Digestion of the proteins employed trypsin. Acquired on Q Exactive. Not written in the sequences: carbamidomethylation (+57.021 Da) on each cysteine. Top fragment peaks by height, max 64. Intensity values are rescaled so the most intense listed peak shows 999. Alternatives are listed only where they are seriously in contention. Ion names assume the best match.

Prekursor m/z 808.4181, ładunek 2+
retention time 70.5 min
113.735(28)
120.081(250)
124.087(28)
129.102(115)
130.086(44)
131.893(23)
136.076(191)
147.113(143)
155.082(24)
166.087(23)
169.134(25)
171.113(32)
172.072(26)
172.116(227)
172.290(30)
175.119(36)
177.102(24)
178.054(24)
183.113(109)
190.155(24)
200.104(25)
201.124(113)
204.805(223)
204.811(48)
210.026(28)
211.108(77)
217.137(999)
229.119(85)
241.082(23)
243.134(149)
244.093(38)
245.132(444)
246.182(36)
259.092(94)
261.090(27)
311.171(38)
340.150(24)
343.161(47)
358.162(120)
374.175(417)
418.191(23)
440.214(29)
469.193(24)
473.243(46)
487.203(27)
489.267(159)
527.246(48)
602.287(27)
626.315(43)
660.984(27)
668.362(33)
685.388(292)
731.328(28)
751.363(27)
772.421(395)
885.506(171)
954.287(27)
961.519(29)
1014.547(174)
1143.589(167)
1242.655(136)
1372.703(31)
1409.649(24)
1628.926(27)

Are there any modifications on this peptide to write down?
No, none.

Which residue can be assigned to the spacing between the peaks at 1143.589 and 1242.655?
The distance between the peaks is 99.066, which fits the residue mass of valine (V), 99.068.

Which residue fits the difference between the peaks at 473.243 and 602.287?
The spacing comes out at 129.044. That corresponds to glutamate (E), residue mass 129.043.

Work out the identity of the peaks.
m/z 129.102: y1-H2O
m/z 130.086: y1-NH3
m/z 147.113: y1
m/z 183.113: internal-IS-H2O
m/z 201.124: internal-IS
m/z 211.108: internal-EV-H2O
m/z 217.137: a2
m/z 229.119: internal-EV
m/z 241.082: internal-EE-H2O
m/z 243.134: internal-IE
m/z 244.093: internal-NE
m/z 245.132: b2
m/z 246.182: y2
m/z 259.092: internal-EE
m/z 311.171: internal-PVN
m/z 340.150: internal-EVE-H2O
m/z 343.161: internal-VNE
m/z 358.162: internal-EVE
m/z 374.175: b3
m/z 440.214: internal-PVNE
m/z 473.243: b4
m/z 487.203: internal-EVEE
m/z 489.267: y4
m/z 602.287: b5
m/z 668.362: y6-NH3
m/z 685.388: y6
m/z 731.328: b6
m/z 772.421: y7
m/z 885.506: y8
m/z 1014.547: y9
m/z 1143.589: y10
m/z 1242.655: y11

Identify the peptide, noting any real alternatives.
* MIEVEEISPVNEVK [0.99]

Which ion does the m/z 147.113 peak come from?
m/z 147.113 is labelled y1, which refers to the last residue (K), charge 1+.

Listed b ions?
b2, b3, b4, b5 and b6.

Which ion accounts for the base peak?
m/z 217.137 is identified as a2, representing the first 2 residues (MI), charge 1+, minus CO.

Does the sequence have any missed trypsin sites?
The peptide contains none.